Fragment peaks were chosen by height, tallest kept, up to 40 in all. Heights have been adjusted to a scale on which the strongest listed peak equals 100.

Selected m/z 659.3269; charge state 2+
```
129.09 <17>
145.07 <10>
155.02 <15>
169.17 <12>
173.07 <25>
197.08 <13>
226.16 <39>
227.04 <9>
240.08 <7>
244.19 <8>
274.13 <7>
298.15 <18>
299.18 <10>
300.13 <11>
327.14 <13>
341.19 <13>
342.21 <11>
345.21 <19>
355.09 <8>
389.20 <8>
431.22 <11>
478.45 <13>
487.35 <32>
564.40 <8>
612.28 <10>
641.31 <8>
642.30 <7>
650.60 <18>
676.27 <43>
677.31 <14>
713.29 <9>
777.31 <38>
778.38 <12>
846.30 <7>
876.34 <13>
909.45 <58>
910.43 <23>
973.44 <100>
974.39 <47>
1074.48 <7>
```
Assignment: ATATPVTPEM[+15.9949]QR
Match probability: 99%
Modified residues: oxidation on M10
Calculated monoisotopic mass: 1316.6395 Da
Precursor mass error: -0.2 ppm
Matched intensity: 65%
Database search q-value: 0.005
Organism: Homo sapiens
Neutral mass: 1316.639 Da
Stretches of unproven order: A1-T2, P8-R12
Explained peaks: a2 (145.07) | b2-H2O (155.02) | b2 (173.07) | b3-H2O (226.16) | b3 (244.19) | b4-H2O (327.14) | b4 (345.21) | y6^2+ (389.20) | y8-H2O^2+ (478.45) | y8^2+ (487.35) | y10-H2O^2+ (564.40) | b7 (642.30) | precursor-H2O^2+ (650.60) | y5 (676.27) | y5 isotope (677.31) | y6 (777.31) | y6 isotope (778.38) | y7 (876.34) | y8 (973.44) | y8 isotope (974.39) | y9 (1074.48)

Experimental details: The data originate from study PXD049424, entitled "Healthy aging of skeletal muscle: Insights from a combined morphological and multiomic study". Sample origin: Homo sapiens. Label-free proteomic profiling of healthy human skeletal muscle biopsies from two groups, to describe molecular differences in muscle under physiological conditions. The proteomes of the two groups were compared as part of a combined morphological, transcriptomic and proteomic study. Sample details: material: skeletal muscle biopsy; clinical group: healthy (no neuromuscular disorder); extract: whole tissue protein lysate, tryptic digest. Digest: trypsin. Mass spectrometer: Orbitrap Fusion Lumos. Fragmentation method: HCD. Fragment m/z values are accurate only to about 0.5.